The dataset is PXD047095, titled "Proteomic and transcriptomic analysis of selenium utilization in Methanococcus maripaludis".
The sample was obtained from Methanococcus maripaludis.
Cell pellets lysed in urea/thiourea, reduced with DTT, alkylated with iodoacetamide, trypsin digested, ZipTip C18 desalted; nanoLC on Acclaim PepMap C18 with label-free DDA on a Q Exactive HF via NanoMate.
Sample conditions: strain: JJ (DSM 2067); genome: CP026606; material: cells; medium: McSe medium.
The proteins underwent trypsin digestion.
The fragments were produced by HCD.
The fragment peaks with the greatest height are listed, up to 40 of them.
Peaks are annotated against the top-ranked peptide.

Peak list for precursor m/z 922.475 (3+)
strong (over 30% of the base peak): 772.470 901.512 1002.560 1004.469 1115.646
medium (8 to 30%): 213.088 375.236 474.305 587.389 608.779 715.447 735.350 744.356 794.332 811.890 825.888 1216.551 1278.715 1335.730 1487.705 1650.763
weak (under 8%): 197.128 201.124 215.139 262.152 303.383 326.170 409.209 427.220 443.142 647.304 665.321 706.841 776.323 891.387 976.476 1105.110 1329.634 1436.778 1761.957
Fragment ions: y2 +SR = 262.152; y3 +L = 375.236; y4 +V = 474.305; y5 +I = 587.389; y6 +Q = 715.447; y7 +G = 772.470; y8 +E = 901.512; y9 +T = 1002.560; y10 +I = 1115.646; y11 +Y = 1278.715; y12 +G = 1335.730; y13 +T = 1436.778; y16 +PDL = 1761.957; b2 +PD = 213.088; b4 +DD = 443.142; b7 +ITH = 794.332; b8 +P = 891.387; b9 +I = 1004.469; b11 +PD = 1216.551; b11++ = 608.779; b12 +L = 1329.634; b12++ = 665.321; b14 +TG = 1487.705; b14++ = 744.356; b15 +Y = 1650.763; b15++ = 825.888; b7-H2O = 776.323; b13-H2O++ = 706.841; b14-H2O++ = 735.350; a9 = 976.476; int IT-H2O = 197.128; int LS = 201.124; int IT = 215.139; int IPD = 326.170; int PDLT = 427.220; int PDLTGY = 647.304
Sequence: PDDDITHPIPDLTGYITEGQIVLSR
ID confidence: confident
Lower-ranked matches: none close
Formula: C122H193N31O42 | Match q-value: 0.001 | Protein's organism: Methanococcus maripaludis | Precursor neutral mass: 2764.403 Da | Peptide ends: one end was not made by the enzyme | Order not fixed by the main ion series: P1-D2, I5-H7, P10-D11, S24-R25